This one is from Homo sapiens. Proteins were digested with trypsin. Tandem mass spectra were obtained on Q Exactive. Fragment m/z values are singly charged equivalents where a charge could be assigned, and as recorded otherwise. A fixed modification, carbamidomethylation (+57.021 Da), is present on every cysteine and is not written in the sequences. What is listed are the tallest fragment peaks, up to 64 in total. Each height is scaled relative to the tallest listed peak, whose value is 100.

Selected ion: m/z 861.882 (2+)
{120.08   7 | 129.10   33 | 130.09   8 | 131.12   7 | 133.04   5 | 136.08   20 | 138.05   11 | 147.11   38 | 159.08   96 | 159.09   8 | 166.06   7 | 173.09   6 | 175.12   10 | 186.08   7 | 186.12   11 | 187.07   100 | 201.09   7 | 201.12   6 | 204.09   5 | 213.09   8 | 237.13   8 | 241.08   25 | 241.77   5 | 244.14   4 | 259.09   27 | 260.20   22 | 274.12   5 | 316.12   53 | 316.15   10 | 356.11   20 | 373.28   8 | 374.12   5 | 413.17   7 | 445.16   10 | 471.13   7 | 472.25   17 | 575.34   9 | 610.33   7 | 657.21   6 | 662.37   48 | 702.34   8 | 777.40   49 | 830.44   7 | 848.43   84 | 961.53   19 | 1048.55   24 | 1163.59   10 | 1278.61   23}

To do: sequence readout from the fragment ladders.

Precursor m/z = 861.882, charge = 2+, neutral mass = 1721.749 Da.

We read the y series from the C-terminus, starting from water plus a proton (19.018):
y1 147.11: +128.09 = K
y2 260.20: +113.09 = L/I
y3 373.28: +113.08 = L/I
y5 575.34: +202.06 = possibly A + M, or D + S (order not shown)
y6 662.37: +87.03 = S
y7 777.40: +115.03 = perhaps D
y8 848.43: +71.03 = A
y9 961.53: +113.10 = L/I
y10 1048.55: +87.02 = S
y11 1163.59: +115.04 = D
y12 1278.61: +115.02 = D
From the end of the y ladder to the whole peptide (MH+): 444.15 = an unread stretch

b series, read from the N-terminus, starting from a proton (1.007):
b 187.07: +186.06 = possibly W, or A + D, or E + G (order not shown)
b 316.12: +129.05 = E
b 445.16: +129.04 = E

Together the steps give <186.06>EEDDSLA<115.03>S<202.06>LLK, with each open stretch written as its mass. Leu and Ile weigh the same, so both are written L.

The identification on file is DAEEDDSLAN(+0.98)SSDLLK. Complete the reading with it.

186.06 Da is DA, whose residues add up to 186.064.
115.03 Da is N(+0.98), whose residues add up to 115.027.
202.06 Da is SD, whose residues add up to 202.059.
The peptide's calculated mass is 1721.748 Da.

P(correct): 99%
Assignments: 129.10 = y1-H2O; 130.09 = y1-NH3; 147.11 = y1; 159.08 = a2; 173.09 = AE-CO internal; 187.07 = b2; 201.09 = AE internal; 201.12 = SL internal; 241.08 = EE-H2O internal; 259.09 = EE internal; 260.20 = y2; 316.12 = b3; 316.15 = DSL internal; 356.11 = EED-H2O internal; 373.28 = y3; 374.12 = EED internal; 445.16 = b4; 472.25 = y9-H2O(2+); 575.34 = y5; 657.21 = b6-H2O; 662.37 = y6; 777.40 = y7; 848.43 = y8; 961.53 = y9; 1048.55 = y10; 1163.59 = y11; 1278.61 = y12